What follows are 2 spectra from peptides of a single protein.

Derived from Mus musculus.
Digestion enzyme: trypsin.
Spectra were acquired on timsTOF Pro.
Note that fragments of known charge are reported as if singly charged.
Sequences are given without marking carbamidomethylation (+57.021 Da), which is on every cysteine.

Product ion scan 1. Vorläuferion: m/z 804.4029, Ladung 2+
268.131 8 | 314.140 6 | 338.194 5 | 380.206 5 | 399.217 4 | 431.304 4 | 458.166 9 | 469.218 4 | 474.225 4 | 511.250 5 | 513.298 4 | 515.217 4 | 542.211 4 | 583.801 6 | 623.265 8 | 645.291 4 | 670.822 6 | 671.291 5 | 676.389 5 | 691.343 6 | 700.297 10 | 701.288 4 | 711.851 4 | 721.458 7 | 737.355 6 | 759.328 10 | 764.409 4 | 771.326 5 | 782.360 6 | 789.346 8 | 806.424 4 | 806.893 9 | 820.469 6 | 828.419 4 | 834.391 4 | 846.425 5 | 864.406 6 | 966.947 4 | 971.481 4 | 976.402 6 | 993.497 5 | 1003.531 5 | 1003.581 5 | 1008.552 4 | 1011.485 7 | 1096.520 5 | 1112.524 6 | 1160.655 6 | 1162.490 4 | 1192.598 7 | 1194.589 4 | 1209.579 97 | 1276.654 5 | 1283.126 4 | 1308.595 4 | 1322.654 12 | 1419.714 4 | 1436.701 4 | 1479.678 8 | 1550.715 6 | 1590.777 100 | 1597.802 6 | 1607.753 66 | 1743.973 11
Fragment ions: y_5 at 623.265; y_7 +QL at 864.406; y_8 +F at 1011.485; y_9 +T at 1112.524; y_10 +P at 1209.579; y_11 +L at 1322.654; y_12 +P at 1419.714; b_4 at 399.217; y_4-H2O at 474.225; b_3-H2O at 268.131
Best hit: STPLPTFQLMDTEK
How sure: 99%

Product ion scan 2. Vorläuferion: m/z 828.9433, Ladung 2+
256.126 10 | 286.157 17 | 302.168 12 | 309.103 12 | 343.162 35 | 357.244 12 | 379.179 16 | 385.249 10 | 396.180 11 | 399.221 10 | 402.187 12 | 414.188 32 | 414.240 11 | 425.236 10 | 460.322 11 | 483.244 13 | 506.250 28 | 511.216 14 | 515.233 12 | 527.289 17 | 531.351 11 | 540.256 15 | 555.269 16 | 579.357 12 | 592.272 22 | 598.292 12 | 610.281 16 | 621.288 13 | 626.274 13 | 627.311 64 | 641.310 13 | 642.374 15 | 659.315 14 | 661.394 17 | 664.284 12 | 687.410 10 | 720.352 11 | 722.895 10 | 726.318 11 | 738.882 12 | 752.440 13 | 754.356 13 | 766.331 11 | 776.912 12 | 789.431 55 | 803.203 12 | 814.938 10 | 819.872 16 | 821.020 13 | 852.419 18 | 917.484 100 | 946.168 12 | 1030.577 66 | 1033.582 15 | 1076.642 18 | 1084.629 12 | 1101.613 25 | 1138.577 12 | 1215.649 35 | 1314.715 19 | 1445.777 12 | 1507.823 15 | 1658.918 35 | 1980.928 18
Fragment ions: y_5 at 531.351; y_7 +EE at 789.431; y_8 +Q at 917.484; y_9 +I at 1030.577; y_10 +A at 1101.613; y_11 +N at 1215.649; y_12 +V at 1314.715; b_3 +NVE at 343.162; b_6 +VNA at 627.311; y_6-H2O at 642.374; b_6-NH3 at 610.281
Best hit: NVEVNAIQEEASLLK
How sure: 99%

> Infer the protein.
SPATA31 subfamily H member 1 (Spata31h1, A0A1W2P6U8).